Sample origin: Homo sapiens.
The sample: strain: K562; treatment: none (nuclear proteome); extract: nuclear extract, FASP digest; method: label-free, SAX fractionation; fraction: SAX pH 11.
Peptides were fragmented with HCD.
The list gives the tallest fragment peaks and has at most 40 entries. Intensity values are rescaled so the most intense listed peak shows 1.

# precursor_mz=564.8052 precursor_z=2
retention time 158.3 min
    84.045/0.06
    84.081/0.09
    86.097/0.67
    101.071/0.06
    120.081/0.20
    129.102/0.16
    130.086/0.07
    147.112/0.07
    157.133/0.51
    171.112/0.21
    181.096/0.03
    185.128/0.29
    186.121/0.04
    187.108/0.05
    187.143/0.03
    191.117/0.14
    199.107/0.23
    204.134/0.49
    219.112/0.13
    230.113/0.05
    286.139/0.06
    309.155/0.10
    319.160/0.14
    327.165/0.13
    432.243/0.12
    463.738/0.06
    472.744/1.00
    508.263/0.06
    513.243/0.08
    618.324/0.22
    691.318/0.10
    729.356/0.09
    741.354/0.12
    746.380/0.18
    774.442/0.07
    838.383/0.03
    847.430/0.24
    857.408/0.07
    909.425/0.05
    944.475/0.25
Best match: LAPTQWLDGK - very strong
Modified residues: none; Chemical formula: C52H81N13O15; Source protein: Peptidyl-prolyl cis-trans isomerase-like 1 (PPIL1, Q9Y3C6); Location: 116-125; Protein's organism: Homo sapiens; Measured neutral mass: 1127.596 Da
Peak assignments:
472.744 → y8++
86.097 → imm L/I
157.133 → a2
204.134 → y2
185.128 → b2
944.475 → y8
847.430 → y7
199.107 → internal PT
618.324 → y5
171.112 → internal PT-CO
746.380 → y6
129.102 → y1-H2O
319.160 → y3
327.165 → internal PTQ
741.354 → internal PTQWLD
432.243 → y4
309.155 → internal PTQ-H2O
84.081 → imm K-NH3
729.356 → y6-NH3
513.243 → internal PTQW
130.086 → y1-NH3
147.112 → y1
463.738 → y8-H2O++
286.139 → internal LDG
84.045 → imm Q-NH3
101.071 → imm Q
508.263 → y9++
230.113 → internal TQ
187.108 → y2-NH3
186.121 → y2-H2O
181.096 → internal PT-H2O